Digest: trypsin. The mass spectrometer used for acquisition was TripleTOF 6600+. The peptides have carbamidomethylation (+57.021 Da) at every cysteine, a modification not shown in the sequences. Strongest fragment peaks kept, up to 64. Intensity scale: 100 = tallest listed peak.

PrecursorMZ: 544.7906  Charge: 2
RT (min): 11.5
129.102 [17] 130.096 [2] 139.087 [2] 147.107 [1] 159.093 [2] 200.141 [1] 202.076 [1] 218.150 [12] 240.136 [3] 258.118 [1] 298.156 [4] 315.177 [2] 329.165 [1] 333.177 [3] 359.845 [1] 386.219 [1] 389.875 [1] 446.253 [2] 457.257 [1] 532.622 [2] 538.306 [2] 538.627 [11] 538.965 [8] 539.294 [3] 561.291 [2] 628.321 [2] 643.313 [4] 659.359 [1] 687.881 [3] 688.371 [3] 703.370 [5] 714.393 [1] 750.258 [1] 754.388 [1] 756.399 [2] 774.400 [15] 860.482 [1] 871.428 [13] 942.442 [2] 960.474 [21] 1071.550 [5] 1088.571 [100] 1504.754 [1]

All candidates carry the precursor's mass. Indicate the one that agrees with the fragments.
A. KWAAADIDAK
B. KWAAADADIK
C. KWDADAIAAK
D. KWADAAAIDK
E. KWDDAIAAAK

Option A. In terms of matched b and y ions, the counts are 13 for A, 9 for B, 5 for C, 7 for D and 5 for E.

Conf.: near certain
Assignments: {"129.102": "y1-H2O", "159.093": "imm(W)", "200.141": "y2-H2O", "218.150": "y2", "298.156": "b2-NH3", "315.177": "b2", "333.177": "y3", "386.219": "b3", "446.253": "y4", "457.257": "b4", "561.291": "y5", "643.313": "b6", "703.370": "y7", "756.399": "b7", "774.400": "y8", "871.428": "b8", "960.474": "y9", "1088.571": "p"}